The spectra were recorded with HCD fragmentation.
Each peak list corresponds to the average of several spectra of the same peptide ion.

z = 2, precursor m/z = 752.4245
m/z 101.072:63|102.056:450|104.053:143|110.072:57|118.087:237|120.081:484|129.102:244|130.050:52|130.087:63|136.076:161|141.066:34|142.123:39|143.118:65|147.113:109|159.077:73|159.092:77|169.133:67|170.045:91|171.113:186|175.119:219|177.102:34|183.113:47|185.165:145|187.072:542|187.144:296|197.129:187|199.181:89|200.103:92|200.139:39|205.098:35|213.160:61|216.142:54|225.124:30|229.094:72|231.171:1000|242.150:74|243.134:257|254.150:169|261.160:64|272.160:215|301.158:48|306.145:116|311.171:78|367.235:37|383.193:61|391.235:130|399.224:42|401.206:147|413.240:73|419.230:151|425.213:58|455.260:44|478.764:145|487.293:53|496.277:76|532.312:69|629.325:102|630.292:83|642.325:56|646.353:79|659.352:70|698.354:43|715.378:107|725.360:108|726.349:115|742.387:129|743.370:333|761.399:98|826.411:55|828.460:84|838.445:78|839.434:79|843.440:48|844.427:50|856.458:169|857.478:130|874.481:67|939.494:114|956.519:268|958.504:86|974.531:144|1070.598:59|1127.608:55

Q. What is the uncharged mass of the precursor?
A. Computed: 1502.834 Da. Method: (m/z − 1.00728) × 2.

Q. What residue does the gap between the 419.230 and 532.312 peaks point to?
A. With a residue mass of 113.084, leucine or isoleucine (L/I) matches the gap of 113.082.

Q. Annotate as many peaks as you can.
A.
| m/z | ion |
|---|---|
| 118.087 | y1 |
| 231.171 | y2 |
| 272.160 | b3 |
| 419.230 | b4 |
| 532.312 | b5 |
| 646.353 | b6 |
| 974.531 | b9 |
| 213.160 | y2-18 |
| 399.224 | y4-18 |
| 197.129 | b2-18 |
| 254.150 | b3-18 |
| 629.325 | b6-17 |
| 742.387 | b7-18 |
| 743.370 | b7-17 |
| 856.458 | b8-17 |
| 956.519 | b9-18 |
| 1070.598 | b10-17 |
| 1127.608 | b11-17 |
| 187.144 | a2 |
| 391.235 | a4 |
| 141.066 | internal-TG-18 |
| 143.118 | internal-LG-28 |
| 159.077 | internal-TG |
| 171.113 | internal-LG |
| 177.102 | internal-GF-28 |
| 187.072 | internal-GE |
| 205.098 | internal-GF |
| 225.124 | internal-EL-18 |
| 229.094 | internal-NN |
| 243.134 | internal-EL |
| 261.160 | internal-FL |
| 306.145 | internal-TGF |
| 401.206 | internal-TLGE |
| 413.240 | internal-LGEL |
| 455.260 | internal-LNNI |
| 102.056 | imm(E) |
| 120.081 | imm(F) |

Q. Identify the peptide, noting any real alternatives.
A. LTGFLNNITLGELV, very strong

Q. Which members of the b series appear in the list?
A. b3, b4, b5, b6 and b9.

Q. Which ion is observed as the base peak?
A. m/z 231.171: y2, the last 2 residues (LV), charge 1+.